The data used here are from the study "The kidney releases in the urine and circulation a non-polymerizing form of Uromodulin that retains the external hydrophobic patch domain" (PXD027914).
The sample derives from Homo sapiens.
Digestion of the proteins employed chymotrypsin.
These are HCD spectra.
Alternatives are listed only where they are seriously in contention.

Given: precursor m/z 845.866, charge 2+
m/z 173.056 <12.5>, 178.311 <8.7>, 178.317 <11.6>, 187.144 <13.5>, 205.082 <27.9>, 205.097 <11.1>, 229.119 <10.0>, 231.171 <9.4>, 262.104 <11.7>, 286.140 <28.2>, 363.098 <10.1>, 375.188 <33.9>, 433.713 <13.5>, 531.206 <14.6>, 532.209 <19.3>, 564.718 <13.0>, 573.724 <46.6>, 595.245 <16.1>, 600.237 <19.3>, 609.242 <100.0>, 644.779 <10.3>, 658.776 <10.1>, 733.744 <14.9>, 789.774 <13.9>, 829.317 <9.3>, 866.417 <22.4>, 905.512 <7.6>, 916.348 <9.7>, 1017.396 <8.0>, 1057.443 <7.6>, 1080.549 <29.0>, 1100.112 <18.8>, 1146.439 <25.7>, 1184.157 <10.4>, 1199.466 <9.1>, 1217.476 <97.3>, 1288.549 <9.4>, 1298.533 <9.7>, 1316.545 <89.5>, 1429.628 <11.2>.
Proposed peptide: C[+57.0215]SDLESHSTEAVLGDA
Chance of being right: 99%
PTMs: carbamidomethylation on C1
Theoretical neutral mass: 1689.7152 Da
Explained intensity: 70%
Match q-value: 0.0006
Neutral mass: 1689.717 Da
Order taken from the database: C1-D3, L4-H7, D15-A16
What each peak is: 173.06 [GD internal], 205.08 [y2], 229.12 [DL internal], 262.10 [y3], 286.14 [LGD internal], 363.10 [b3], 375.19 [y4], 564.72 [b10-H2O++], 573.72 [b10++], 600.24 [b11-H2O++], 609.24 [b11++], 658.78 [b12++], 829.32 [b7], 916.35 [b8], 1017.40 [b9], 1146.44 [b10], 1199.47 [b11-H2O], 1217.48 [b11], 1288.55 [a12], 1298.53 [b12-H2O], 1316.55 [b12], 1429.63 [b13]